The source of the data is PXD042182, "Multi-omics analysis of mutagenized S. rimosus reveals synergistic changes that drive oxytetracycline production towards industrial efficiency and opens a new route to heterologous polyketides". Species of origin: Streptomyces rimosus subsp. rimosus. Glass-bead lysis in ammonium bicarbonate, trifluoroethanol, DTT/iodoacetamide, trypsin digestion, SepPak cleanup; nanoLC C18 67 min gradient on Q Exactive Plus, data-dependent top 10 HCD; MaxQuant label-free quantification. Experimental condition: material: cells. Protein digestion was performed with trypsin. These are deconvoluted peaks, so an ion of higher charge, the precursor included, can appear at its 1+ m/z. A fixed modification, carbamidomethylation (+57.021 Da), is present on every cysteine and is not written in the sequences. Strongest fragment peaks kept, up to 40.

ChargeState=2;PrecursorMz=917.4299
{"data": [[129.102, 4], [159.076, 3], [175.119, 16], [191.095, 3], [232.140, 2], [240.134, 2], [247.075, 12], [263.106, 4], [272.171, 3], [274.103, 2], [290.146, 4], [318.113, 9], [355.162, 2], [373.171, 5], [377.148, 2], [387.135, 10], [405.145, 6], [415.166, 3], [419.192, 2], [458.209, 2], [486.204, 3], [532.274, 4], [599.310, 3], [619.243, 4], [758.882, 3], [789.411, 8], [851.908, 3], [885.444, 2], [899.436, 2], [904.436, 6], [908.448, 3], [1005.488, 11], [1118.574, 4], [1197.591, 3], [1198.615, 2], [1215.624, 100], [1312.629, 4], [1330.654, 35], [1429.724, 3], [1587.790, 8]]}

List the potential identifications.
MDASVDPLTDKEIEDR
ID confidence: 0.99
Could also be: none in contention

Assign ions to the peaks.
y1 at 175.119, y2 at 290.146, y3 at 419.192, y4 at 532.274, y6 at 789.411, y7 at 904.436, y8 at 1005.488, y9 at 1118.574, y10 at 1215.624, y11 at 1330.654, y12 at 1429.724, y13^2+ at 758.882, y14 at 1587.790, y15^2+ at 851.908, b2 at 247.075, b3 at 318.113, b4 at 405.145, b6 at 619.243, y10-18^2+ at 599.310, b4-18 at 387.135, b5-18 at 486.204, a4 at 377.148, internal-AS at 159.076, internal-DAS at 274.103, internal-DKE-18 at 355.162, internal-DKE at 373.171